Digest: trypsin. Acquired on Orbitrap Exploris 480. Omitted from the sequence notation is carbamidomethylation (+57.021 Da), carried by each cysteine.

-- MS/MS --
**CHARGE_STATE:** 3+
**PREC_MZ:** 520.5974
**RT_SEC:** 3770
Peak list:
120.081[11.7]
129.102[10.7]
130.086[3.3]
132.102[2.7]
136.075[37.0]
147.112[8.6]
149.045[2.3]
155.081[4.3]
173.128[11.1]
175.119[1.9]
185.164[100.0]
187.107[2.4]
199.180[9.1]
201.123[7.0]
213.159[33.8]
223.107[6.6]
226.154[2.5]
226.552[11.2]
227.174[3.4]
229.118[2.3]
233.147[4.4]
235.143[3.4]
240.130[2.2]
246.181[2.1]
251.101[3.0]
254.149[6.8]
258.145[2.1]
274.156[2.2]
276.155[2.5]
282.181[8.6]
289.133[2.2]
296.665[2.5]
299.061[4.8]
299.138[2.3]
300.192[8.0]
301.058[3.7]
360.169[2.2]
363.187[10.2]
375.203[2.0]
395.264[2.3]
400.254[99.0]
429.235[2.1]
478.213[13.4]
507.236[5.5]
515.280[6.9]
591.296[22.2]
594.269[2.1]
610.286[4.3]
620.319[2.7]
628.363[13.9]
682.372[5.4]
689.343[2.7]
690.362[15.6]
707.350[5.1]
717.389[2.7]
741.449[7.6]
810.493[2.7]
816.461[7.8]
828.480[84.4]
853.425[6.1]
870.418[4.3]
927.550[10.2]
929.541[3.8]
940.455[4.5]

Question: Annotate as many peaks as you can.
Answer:
- 120.081: imm. F
- 129.102: y1-H2O
- 130.086: y1-NH3
- 136.075: imm. Y
- 147.112: y1
- 258.145: y2-H2O
- 276.155: y2
- 289.133: b2
- 360.169: b3
- 363.187: y3
- 478.213: y4
- 507.236: b4
- 591.296: y5
- 620.319: b5
- 689.343: b6-H2O
- 690.362: y6
- 707.350: b6
- 853.425: y7
- 870.418: b7
- 940.455: y8

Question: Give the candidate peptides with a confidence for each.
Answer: CKAFISYVIDSEK (0.99)
Probably co-isolated: IVSILDPGVK [z=2] - b2 213.159, y2 246.181, b3 300.192, y4 400.254, y5 515.280, y6 628.363, y7 741.449, y8 828.480, y9 927.550